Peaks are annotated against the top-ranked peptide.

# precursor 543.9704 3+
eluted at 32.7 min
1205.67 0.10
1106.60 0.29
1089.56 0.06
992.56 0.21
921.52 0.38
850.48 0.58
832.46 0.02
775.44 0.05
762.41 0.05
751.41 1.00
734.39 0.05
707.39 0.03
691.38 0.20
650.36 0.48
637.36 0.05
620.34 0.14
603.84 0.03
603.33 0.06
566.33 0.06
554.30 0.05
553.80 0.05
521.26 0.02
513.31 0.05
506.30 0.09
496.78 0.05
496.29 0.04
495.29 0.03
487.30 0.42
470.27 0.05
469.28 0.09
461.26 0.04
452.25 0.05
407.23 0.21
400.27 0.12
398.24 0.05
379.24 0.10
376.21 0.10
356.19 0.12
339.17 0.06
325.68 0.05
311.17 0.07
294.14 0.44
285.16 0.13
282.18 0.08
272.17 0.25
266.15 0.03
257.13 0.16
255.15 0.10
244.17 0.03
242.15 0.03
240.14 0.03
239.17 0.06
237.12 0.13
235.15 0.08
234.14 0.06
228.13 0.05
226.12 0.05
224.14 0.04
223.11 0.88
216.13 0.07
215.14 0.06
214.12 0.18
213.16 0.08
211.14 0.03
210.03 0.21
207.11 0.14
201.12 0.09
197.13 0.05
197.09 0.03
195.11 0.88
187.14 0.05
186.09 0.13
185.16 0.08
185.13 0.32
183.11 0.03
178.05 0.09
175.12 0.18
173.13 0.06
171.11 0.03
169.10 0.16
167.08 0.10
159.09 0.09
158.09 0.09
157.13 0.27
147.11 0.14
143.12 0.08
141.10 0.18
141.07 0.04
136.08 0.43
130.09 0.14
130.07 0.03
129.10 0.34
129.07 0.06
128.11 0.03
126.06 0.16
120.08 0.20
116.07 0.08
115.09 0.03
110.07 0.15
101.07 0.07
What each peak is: 175.12 (y1 +R), 272.17 (y2 +P), 400.27 (y3 +K), 487.30 (y4 +S), 650.36 (y5 +Y), 325.68 (y5^2), 751.41 (y6 +T), 376.21 (y6^2), 850.48 (y7 +V), 921.52 (y8 +A), 461.26 (y8^2), 992.56 (y9 +A), 496.78 (y9^2), 1106.60 (y10 +N), 553.80 (y10^2), 1205.67 (y11 +V), 603.33 (y11^2), 158.09 (y1-NH3), 255.15 (y2-NH3), 470.27 (y4-NH3), 235.15 (y4-H2O^2), 734.39 (y6-NH3), 832.46 (y7-H2O), 452.25 (y8-H2O^2), 1089.56 (y10-NH3), 223.11 (b2-H2O), 294.14 (b3-H2O), 407.23 (b4-H2O), 506.30 (b5-H2O), 620.34 (b6-H2O), 691.38 (b7-H2O), 762.41 (b8-H2O), 116.07 (a1), 141.10 (int PA-CO), 143.12 (int AV-CO), 157.13 (int AL-CO), 169.10 (int PA), 171.11 (int AV), 173.13 (int VT-CO), 183.11 (int VT-H2O), 185.13 (int AL), 185.16 (int LV-CO), 186.09 (int NA), 201.12 (int VT), 213.16 (int LV), 214.12 (int VN), 216.13 (int SK), 242.15 (int AAV), 257.13 (int NAA), 282.18 (int PAL), 285.16 (int VNA), 356.19 (int VNAA), 398.24 (int ALVN), 495.29 (int PALVN), 566.33 (int PALVNA), 136.08 (immonium Y), 554.30 (y10^2+i)
Best hit: [Acetyl]-TPALVNAAVTYSKPR
Conf.: 0.99
Modifications: acetylation on the N-terminus
Formula: C73H120N20O22
Error: +0.5 ppm
Matched intensity: 70%
Protein: ATP synthase F(0) complex subunit g, mitochondrial (ATP5MG, O75964)
Residues the ladder does not order: T1-L4

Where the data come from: Biological source: Homo sapiens. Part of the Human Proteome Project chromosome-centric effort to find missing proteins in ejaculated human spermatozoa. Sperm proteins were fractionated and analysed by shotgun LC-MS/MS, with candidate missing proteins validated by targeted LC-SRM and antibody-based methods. Recorded for this sample: material: ejaculated spermatozoa. The proteins underwent trypsin digestion. The data were collected using HCD fragmentation.